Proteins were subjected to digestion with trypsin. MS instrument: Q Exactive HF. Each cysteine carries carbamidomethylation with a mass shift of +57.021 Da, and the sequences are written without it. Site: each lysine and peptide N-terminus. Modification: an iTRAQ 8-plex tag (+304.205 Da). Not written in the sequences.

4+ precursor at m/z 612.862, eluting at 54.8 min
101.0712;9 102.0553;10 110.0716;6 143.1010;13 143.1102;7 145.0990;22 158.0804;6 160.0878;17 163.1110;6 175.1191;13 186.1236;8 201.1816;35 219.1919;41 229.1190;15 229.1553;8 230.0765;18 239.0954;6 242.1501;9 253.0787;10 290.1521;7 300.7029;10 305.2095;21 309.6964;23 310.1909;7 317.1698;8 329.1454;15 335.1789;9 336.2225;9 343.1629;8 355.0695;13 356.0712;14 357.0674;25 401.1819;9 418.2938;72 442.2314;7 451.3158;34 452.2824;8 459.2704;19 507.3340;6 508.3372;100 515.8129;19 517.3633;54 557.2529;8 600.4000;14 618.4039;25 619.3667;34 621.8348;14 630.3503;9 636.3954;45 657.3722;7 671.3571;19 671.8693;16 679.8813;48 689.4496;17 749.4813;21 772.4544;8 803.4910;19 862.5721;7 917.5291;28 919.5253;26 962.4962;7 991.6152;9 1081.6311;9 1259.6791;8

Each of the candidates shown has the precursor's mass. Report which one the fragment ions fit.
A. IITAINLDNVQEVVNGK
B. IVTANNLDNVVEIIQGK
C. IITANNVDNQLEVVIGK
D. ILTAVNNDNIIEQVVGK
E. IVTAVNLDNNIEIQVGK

(B)
The matched b and y ions number 3 for A, 13 for B, 4 for C, 4 for D and 6 for E.

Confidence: 99%
Ions assigned: [(101.0712, "immonium Q"), (102.0553, "immonium E"), (229.1190, "int(LD)"), (230.0765, "int(DN)"), (242.1501, "int(IQ)"), (305.2095, "intact tag"), (310.1909, "y3-NH3++"), (329.1454, "int(DNV)"), (418.2938, "b1"), (442.2314, "int(LDNV)"), (451.3158, "y1"), (508.3372, "y2"), (517.3633, "b2"), (600.4000, "b3-H2O"), (618.4039, "b3"), (619.3667, "y3-NH3"), (636.3954, "y3"), (689.4496, "b4"), (749.4813, "y4"), (803.4910, "b5"), (862.5721, "y5"), (917.5291, "b6"), (991.6152, "y6"), (1259.6791, "b9")]